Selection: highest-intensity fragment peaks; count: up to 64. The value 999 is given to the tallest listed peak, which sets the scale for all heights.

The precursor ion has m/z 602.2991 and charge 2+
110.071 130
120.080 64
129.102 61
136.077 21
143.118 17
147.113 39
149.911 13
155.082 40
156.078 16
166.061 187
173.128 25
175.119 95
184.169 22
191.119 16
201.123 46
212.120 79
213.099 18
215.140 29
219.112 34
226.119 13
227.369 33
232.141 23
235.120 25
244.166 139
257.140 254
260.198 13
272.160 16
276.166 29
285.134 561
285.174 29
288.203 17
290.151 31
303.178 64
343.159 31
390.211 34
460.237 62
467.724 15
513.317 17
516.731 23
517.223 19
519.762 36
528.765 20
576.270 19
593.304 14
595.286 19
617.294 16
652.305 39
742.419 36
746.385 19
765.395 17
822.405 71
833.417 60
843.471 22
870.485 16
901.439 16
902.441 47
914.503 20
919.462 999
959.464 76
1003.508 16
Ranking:
1. FHPGLGYEQR 99%
Modified residues: none
Elemental formula: C55H78N16O15
Bond coverage: 8 of 9
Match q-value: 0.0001
From protein: Prostaglandin F2 receptor negative regulator (PTGFRN, Q9P2B2)
Residues: 205-214
Residues the ladder does not order: Y7-E8
Peak identities: 919.462 y8, 285.134 b2, 257.140 a2, 110.071 imm. H, 175.119 y1, 822.405 y7, 303.178 y2, 120.080 imm. F, 460.237 y8^2, 902.441 y8-17, 155.082 int PG, 652.305 y5, 519.762 y9-18^2, 235.120 int HP, 136.077 imm. Y, 528.765 y9^2, 595.286 y4, 765.395 y6, 617.294 int PGLGYE
Probably mixed in: FAAATGATPIAGR (2+, m/z 602.33): 219.112 b2, 232.141 y2, 290.151 b3, 513.317 y5, 742.419 y8, 843.471 y9, 914.503 y10

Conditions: The analysed material came from Homo sapiens. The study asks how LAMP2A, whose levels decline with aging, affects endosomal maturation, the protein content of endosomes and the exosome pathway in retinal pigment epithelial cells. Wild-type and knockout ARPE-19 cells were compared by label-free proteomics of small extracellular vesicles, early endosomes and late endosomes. Enzymatic digestion was performed using trypsin. Acquisition was done on Q Exactive HF.